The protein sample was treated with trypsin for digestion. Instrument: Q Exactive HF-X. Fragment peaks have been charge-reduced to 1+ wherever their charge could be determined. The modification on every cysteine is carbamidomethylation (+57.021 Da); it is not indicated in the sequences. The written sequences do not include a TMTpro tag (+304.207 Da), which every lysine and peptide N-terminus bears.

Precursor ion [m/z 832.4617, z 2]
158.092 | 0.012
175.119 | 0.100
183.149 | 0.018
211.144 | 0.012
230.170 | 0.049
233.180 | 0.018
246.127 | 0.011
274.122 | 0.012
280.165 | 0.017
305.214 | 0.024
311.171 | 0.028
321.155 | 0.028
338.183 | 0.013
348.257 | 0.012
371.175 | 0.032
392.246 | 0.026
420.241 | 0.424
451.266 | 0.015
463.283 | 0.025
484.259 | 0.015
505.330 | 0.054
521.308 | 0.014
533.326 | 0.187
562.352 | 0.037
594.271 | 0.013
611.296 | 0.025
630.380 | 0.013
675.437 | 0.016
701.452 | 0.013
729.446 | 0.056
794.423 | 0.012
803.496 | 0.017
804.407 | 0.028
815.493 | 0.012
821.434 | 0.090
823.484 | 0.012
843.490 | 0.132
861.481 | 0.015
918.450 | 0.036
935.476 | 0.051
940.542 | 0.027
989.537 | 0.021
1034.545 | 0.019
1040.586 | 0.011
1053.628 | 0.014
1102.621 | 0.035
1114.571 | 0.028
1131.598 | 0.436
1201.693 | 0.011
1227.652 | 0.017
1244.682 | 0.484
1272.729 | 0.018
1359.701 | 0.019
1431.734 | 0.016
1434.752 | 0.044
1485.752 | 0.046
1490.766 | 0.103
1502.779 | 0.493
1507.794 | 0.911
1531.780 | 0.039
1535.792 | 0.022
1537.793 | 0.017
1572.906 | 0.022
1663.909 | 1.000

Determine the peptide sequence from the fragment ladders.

The precursor ion (m/z 832.4617, charge 2+) has a neutral mass of 1662.909 Da.

Beginning at water plus a proton (19.018), read the y ions from the C-terminus:
y1 175.119: +156.101 = R
y2 338.183: +163.064 = Y
y3 451.266: +113.083 = L/I
y4 611.296: +160.030 = C(+57.02)
y6 821.434: +210.138 = a gap that could be L/I + P
y7 935.476: +114.042 = N
y8 1034.545: +99.069 = V
y9 1131.598: +97.053 = P
y10 1244.682: +113.084 = L/I
From the last y ion to the intact peptide (MH+): 419.23 = D with the terminal +304.21

With a proton (1.007) as the starting point, the b ladder from the N-terminus reads:
b1 420.241: +419.234 = D with the terminal +304.21
b2 533.326: +113.085 = L/I
b3 630.380: +97.054 = P
b4 729.446: +99.066 = V
b5 843.490: +114.044 = N
b6 940.542: +97.052 = P
b7 1053.628: +113.086 = L/I

The matched sequence, DIPVNPICIYR, has a theoretical mass of 1662.909 Da. The mass differences alone cannot distinguish L from I.

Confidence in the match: confident
Fragment annotation: y(1) at 175.119; y(2) at 338.183; y(3) at 451.266; y(4) at 611.296; y(6) at 821.434; y(7) at 935.476; y(8) at 1034.545; y(9) at 1131.598; y(10) at 1244.682; b(1) at 420.241; b(2) at 533.326; b(3) at 630.380; b(4) at 729.446; b(5) at 843.490; b(6) at 940.542; b(7) at 1053.628; y(1)-NH3 at 158.092; y(2)-NH3 at 321.155; y(4)-NH3 at 594.271; y(6)-NH3 at 804.407; y(7)-NH3 at 918.450; y(9)-NH3 at 1114.571; y(10)-NH3 at 1227.652; a(1) at 392.246; a(2) at 505.330; a(4) at 701.452; a(5) at 815.493; precursor at 1663.909; internal IP-CO at 183.149; internal IP at 211.144; internal IC-CO at 246.127; internal IC at 274.122; internal PVN at 311.171; internal PIC at 371.175; internal PICI at 484.259; internal PVNPI at 521.308; cleaved tag at 305.214